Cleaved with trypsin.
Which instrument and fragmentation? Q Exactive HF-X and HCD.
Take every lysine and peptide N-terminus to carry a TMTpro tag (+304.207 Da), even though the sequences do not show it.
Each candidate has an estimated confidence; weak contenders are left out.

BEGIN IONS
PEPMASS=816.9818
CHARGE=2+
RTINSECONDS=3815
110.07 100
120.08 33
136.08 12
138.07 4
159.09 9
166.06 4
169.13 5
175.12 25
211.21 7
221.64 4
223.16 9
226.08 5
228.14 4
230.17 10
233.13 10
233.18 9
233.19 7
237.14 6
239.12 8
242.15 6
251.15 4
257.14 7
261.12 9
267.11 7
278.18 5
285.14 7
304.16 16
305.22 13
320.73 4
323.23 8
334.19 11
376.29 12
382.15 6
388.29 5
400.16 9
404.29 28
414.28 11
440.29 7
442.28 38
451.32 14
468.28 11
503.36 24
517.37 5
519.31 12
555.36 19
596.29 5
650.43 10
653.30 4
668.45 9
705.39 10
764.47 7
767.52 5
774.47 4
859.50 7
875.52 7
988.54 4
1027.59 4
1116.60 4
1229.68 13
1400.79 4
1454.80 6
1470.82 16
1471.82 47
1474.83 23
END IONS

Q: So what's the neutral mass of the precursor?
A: 1631.949 Da, where the mass equals 2 times (m/z − 1.00728).

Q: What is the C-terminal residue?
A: Arginine (R).

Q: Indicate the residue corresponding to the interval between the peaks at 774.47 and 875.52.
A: Observed difference: 101.05. Matching residue: threonine (T). Residue mass: 101.05.

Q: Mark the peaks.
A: {"y1": 175.12, "y2": 304.16, "y7": 859.50, "y8": 988.54, "y9": 1116.60, "y10": 1229.68, "b1": 404.29, "b2": 517.37, "b4": 774.47, "b5": 875.52, "a1": 376.29, "tag ion": 305.22}

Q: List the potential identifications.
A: VLQETILVEER
Assignment confidence: 0.99

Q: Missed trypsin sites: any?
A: The peptide contains none.

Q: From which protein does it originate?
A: Band 4.1-like protein 3 (Epb41l3, Q9WV92), residues 690 to 700.

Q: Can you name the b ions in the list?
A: b1, b2, b4 and b5.

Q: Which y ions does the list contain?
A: y1, y2, y7, y8, y9 and y10.